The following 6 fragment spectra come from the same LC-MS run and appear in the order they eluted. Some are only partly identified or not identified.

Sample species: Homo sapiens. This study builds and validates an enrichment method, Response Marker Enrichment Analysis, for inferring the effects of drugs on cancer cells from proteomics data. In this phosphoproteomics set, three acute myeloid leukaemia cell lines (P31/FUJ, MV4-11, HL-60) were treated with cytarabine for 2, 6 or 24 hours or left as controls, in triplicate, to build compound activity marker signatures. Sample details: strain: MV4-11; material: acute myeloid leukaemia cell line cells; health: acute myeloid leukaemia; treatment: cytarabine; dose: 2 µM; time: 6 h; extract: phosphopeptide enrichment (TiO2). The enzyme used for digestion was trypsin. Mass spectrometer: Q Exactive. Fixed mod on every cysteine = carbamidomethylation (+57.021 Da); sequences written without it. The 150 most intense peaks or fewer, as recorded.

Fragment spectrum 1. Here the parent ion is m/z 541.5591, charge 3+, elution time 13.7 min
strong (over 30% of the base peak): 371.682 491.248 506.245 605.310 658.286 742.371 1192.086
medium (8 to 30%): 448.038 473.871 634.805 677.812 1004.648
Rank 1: S(ph)TSATDTHHVEMAR - uncertain / ST(ph)SATDTHHVEMAR - outside chance
Same sequence; the site is what is uncertain.
Fragment ions (first sequence): 371.682 -> y6^2+, 506.245 -> y4, 605.310 -> y5, 677.812 -> y12^2+, 742.371 -> y6

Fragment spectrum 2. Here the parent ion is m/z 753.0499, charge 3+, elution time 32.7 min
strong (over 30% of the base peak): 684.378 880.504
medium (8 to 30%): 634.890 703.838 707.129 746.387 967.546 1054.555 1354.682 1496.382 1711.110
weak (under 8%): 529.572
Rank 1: RLPS(ph)KELPDSSSPVPANNIR - outside chance / RLPSKELPDS(ph)SSPVPANNIR - outside chance
Same sequence; the site is what is uncertain.
Fragment ions (first sequence): 684.378 -> y6, 880.504 -> y8, 967.546 -> y9, 1054.555 -> y10

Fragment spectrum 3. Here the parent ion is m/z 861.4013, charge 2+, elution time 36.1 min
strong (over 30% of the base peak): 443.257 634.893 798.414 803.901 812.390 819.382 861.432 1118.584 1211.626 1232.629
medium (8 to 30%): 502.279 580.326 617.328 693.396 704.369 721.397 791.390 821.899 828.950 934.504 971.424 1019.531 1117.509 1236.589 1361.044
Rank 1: EYVNVS(ph)QELHPGAAK - probable
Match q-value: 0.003
Taxon: Homo sapiens
Fragment ions: 443.257 -> y5, 580.326 -> y6, 693.396 -> y7, 1019.531 -> y10-98, 1117.509 -> y10, 1118.584 -> y11-98, 1232.629 -> y12-98

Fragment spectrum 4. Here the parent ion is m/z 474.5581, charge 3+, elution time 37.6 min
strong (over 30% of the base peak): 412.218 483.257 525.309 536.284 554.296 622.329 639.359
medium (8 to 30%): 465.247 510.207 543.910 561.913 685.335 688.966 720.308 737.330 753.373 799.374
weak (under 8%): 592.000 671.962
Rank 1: TPAAAAAMNLAS(ph)PR - probable
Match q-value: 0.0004
Taxon: Homo sapiens
Fragment ions: 412.218 -> b5, 465.247 -> b6-18, 483.257 -> b6, 510.207 -> y4, 525.309 -> y5-98, 536.284 -> b7-18, 554.296 -> b7, 639.359 -> y6-98, 685.335 -> b8, 720.308 -> y6-17, 737.330 -> y6, 799.374 -> b9

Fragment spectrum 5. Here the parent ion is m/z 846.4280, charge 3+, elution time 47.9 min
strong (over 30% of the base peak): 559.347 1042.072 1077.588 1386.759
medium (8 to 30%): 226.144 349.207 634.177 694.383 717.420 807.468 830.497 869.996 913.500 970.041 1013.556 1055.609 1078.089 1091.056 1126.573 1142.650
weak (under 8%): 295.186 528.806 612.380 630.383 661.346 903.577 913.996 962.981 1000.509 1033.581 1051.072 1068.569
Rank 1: TGQAGSLSGS(ph)PKPFSPQLSAPITTK - uncertain / TGQAGSLS(ph)GSPKPFSPQLSAPITTK - outside chance / TGQAGS(ph)LSGSPKPFSPQLSAPITTK - outside chance / T(ph)GQAGSLSGSPKPFSPQLSAPITTK - outside chance
Same sequence; the site is what is uncertain.
Taxon: Homo sapiens
Fragment ions (first sequence): 349.207 -> y3, 559.347 -> y5, 612.380 -> y6-18, 630.383 -> y6, 717.420 -> y7, 830.497 -> y8, 1055.609 -> y10, 1142.650 -> y11, 1386.759 -> y13

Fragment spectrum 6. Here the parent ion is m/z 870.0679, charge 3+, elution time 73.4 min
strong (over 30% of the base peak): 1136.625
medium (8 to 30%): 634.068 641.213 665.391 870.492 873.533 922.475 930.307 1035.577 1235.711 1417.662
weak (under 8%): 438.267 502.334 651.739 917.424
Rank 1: ARS(ph)MDSSDLSDGAVTLQEYLELK - favoured / ARSMDS(ph)SDLSDGAVTLQEYLELK - outside chance / ARSMDSS(ph)DLSDGAVTLQEYLELK - outside chance
Same sequence; the site is what is uncertain.
Taxon: Homo sapiens
Fragment ions (first sequence): 641.213 -> b5, 651.739 -> b12^2+, 665.391 -> y5, 930.307 -> b8, 1035.577 -> y8, 1136.625 -> y9